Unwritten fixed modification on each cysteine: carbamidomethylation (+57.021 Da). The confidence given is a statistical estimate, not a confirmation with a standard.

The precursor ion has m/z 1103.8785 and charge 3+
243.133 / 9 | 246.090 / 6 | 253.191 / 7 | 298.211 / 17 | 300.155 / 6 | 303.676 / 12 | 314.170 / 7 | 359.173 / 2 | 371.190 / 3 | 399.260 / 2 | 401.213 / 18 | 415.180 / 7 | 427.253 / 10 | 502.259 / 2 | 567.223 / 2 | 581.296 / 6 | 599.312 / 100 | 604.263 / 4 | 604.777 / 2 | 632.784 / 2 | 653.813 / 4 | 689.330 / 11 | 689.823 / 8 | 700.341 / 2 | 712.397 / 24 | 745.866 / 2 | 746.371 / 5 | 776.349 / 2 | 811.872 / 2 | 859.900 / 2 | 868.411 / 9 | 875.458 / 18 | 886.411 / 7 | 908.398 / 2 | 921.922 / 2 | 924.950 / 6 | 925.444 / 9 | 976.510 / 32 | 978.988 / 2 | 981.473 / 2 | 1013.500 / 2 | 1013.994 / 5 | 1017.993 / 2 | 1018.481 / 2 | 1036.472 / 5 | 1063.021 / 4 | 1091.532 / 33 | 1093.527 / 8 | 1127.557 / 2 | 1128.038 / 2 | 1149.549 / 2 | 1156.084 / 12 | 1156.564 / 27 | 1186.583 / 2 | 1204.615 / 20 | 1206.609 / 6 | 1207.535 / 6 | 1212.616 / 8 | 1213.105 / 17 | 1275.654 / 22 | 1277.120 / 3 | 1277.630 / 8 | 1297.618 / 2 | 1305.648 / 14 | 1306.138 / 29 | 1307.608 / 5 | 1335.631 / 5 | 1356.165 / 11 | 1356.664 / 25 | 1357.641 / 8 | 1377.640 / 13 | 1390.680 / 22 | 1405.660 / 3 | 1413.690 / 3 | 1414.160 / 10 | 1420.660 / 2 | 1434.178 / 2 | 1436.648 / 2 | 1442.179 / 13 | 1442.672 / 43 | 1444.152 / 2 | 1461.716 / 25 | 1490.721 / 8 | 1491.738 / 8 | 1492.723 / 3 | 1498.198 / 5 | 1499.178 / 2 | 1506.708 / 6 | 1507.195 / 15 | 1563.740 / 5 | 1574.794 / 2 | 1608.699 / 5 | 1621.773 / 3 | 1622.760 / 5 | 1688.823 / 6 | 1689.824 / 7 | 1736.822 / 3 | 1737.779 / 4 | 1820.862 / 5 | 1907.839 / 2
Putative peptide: LALEGDTGELGEVAIMNLADALDTYIPTPER, carrying a sodium ion in place of a proton (+21.982 Da) at an undetermined site - 90%
Fragment matches: 243.133 is int LE | 246.090 is int MN | 298.211 is b3 | 300.155 is int LEG | 314.170 is int ALE | 359.173 is int IMN | 371.190 is int ALEG | 399.260 is a4 | 401.213 is y3 | 415.180 is int LEGD | 427.253 is b4 | 502.259 is y4 | 581.296 is b6-H2O | 599.312 is b6 | 700.341 is b7 | 712.397 is y6 | 868.411 is b9-H2O | 875.458 is y7 | 886.411 is b9 | 976.510 is y8 | 981.473 is b10-H2O | 1091.532 is y9 | 1127.557 is y20 2+ | 1156.084 is y21 2+ | 1204.615 is y10 | 1207.535 is b12 | 1212.616 is y22 2+ | 1275.654 is y11 | 1277.120 is y23 2+ | 1277.630 is y23 2+ 13C | 1305.648 is y24 2+ | 1306.138 is y24 2+ 13C | 1356.165 is y25 2+ | 1356.664 is y25 2+ 13C | 1377.640 is b14 | 1390.680 is y12 | 1413.690 is y26 2+ | 1442.179 is y27 2+ | 1442.672 is y27 2+ 13C | 1461.716 is y13 | 1490.721 is b15 | 1498.198 is y28-NH3 2+ | 1506.708 is y28 2+ | 1574.794 is y14 | 1621.773 is b16 | 1688.823 is y15 | 1689.824 is y15 13C

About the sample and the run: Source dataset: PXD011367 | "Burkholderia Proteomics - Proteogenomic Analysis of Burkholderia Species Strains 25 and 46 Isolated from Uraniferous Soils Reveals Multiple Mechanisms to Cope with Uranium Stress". Sample species: Burkholderia sp. H5.7(2011). The sample: strain: SRS-46; genome: SAMN08567954; material: cells; treatment: untreated (no uranium); dose: 0 µM uranium; time: 1 day; medium: 4 M medium with 0.04% yeast extract. The peptides result from digestion with trypsin. Measurements were performed with Q Exactive as the instrument.